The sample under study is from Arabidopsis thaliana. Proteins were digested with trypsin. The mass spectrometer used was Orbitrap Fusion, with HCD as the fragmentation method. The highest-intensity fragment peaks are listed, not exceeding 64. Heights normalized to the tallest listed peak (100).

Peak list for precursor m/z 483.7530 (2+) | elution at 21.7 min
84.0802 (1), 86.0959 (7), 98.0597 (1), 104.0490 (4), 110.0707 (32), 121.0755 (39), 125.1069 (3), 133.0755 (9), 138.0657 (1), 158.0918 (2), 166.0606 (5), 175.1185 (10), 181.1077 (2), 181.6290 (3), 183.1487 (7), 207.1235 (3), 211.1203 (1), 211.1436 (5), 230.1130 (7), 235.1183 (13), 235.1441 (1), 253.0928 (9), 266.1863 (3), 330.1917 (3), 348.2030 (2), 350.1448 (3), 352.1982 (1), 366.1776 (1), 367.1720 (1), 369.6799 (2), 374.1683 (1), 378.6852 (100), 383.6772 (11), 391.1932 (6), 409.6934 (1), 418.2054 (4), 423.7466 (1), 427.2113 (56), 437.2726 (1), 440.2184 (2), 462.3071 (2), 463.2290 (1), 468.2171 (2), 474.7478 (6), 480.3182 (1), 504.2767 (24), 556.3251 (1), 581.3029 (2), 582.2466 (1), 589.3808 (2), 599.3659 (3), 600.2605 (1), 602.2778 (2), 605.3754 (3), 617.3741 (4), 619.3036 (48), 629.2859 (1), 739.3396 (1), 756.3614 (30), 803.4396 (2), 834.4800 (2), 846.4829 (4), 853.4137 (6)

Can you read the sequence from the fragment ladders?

Since the precursor at m/z 483.7530 has charge 2+, its neutral mass is 965.491 Da.

Reading from the C-terminal end, the y series starts at water plus a proton (19.018):
y1 175.1185: +156.1007 = R
y3 391.1932: +216.0747 = perhaps C + L/I, or D + T, or E + S (order unknown)
y4 504.2767: +113.0835 = L/I
y5 619.3036: +115.0269 = D
y6 756.3614: +137.0578 = H
y7 853.4137: +97.0523 = P
From: last y ion; to: whole peptide (MH+); difference: 113.09 = L/I

b ions in order from the N-terminus, measured from a proton (1.007):
b2 211.1436: +210.1363 = perhaps L/I + P (order unknown)
b3 348.2030: +137.0594 = H
b4 463.2290: +115.0260 = D

So far the sequence reads LPHDL<gap 216.0747>R, with masses in place of the unread parts. Each L may be isoleucine.

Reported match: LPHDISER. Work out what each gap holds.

- SE: calculated 216.075, observed 216.0747
Its calculated mass is 965.493 Da, and the precursor gives 965.491.

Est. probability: 99%
Assignments:
- L/I immonium, 86.0959
- H immonium, 110.0707
- y1-NH3, 158.0918
- y1, 175.1185
- a2, 183.1487
- int(PH-CO), 207.1235
- b2, 211.1436
- int(PH), 235.1183
- int(HD), 253.0928
- b3-H2O, 330.1917
- b3, 348.2030
- int(PHD), 350.1448
- int(HDI), 366.1776
- y6-H2O 2+, 369.6799
- y3-NH3, 374.1683
- y6 2+, 378.6852
- y3, 391.1932
- y7-H2O 2+, 418.2054
- y7 2+, 427.2113
- b4, 463.2290
- prec-H2O 2+, 474.7478
- y4, 504.2767
- y5-NH3, 602.2778
- y5, 619.3036
- y6-NH3, 739.3396
- y6, 756.3614
- y7, 853.4137